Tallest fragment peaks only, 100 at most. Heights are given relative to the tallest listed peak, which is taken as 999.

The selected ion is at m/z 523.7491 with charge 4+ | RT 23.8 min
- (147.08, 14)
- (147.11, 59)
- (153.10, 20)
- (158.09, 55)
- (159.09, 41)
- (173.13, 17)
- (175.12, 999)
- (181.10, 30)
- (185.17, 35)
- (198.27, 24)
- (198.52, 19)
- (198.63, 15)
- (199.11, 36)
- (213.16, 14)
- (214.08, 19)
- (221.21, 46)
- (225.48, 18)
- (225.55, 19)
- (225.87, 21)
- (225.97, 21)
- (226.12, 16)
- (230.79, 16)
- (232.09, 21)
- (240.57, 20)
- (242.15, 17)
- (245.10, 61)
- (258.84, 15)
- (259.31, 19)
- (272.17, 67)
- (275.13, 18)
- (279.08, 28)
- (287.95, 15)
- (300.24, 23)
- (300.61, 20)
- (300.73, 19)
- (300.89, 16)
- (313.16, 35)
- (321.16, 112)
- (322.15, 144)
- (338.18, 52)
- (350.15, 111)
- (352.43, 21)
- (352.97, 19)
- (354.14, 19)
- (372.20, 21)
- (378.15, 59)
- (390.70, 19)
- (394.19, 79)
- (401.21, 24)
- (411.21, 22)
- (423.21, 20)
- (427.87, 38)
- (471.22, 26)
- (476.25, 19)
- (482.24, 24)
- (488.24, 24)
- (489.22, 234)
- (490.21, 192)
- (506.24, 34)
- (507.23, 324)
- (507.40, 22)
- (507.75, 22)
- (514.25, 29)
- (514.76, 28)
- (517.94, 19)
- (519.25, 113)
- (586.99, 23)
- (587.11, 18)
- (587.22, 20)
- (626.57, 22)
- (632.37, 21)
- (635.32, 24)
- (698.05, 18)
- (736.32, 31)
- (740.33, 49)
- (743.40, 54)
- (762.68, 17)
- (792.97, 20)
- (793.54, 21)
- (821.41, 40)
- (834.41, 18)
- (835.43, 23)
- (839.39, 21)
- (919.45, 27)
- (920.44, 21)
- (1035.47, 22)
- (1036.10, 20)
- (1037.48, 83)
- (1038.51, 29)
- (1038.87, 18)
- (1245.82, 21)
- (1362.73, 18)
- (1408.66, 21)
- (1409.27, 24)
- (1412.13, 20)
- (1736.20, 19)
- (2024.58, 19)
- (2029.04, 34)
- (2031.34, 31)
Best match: AGPAKEQEPM[Oxidation]PTVDSHEPR (99%)
PTMs: oxidation on M10
Theoretical neutral mass: 2090.9691 Da
Error: -0.9 ppm
Intensity explained: 33%
Bond coverage: 9 of 18
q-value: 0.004
Order taken from the database: A1-P3, A4-E8, P9-M10, P11-T12, S15-H16
Ions assigned: y(1) at 175.12, y(2) at 272.17, y(3) at 401.21, y(5)^2 at 313.16, y(6) at 740.33, y(7) at 839.39, y(9) at 1037.48, y(9)^2 at 519.25, y(11)^3 at 427.87, b(3) at 226.12, y(1)-NH3 at 158.09, p-CH4SO^4 at 507.75

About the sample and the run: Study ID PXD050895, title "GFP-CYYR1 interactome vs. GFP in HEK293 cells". Sample species: Homo sapiens. Sample details: strain: HEK293; material: cell lysate; extract: GFP-Trap affinity pull-down. For digestion, trypsin was used. Spectra from Q Exactive HF-X, fragmentation method HCD.